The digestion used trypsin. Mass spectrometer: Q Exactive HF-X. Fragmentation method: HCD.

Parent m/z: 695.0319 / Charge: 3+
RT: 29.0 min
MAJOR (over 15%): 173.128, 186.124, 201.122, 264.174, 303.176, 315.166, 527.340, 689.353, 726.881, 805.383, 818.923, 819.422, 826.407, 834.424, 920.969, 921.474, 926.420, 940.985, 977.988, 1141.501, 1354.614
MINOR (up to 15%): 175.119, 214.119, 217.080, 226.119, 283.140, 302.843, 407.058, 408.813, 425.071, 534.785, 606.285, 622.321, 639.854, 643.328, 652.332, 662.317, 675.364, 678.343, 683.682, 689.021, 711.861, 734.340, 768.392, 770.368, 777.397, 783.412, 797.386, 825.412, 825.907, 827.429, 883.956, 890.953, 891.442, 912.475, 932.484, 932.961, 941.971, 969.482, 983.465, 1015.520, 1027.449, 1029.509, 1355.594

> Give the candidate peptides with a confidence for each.
KNGFTLHRNPIAQSTDGAR
Probability: 0.99

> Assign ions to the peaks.
| m/z | ion |
|---|---|
| 175.119 | y1 |
| 226.119 | b2-NH3 |
| 283.140 | b3-NH3 |
| 303.176 | y3 |
| 534.785 | b9²⁺ |
| 606.285 | y6 |
| 639.854 | b11²⁺ |
| 643.328 | y12²⁺ |
| 652.332 | y18³⁺ |
| 675.364 | b12²⁺ |
| 689.021 | prec-H2O³⁺ |
| 689.353 | prec-NH3³⁺ |
| 711.861 | y13²⁺ |
| 734.340 | y7 |
| 768.392 | y14²⁺ |
| 805.383 | y8 |
| 818.923 | y15²⁺ |
| 819.422 | y15²⁺ isotope |
| 883.956 | y16-NH3²⁺ |
| 890.953 | b16²⁺ |
| 920.969 | y17²⁺ |
| 921.474 | y17²⁺ isotope |
| 969.482 | y18-NH3²⁺ |
| 977.988 | y18²⁺ |
| 1015.520 | y10 |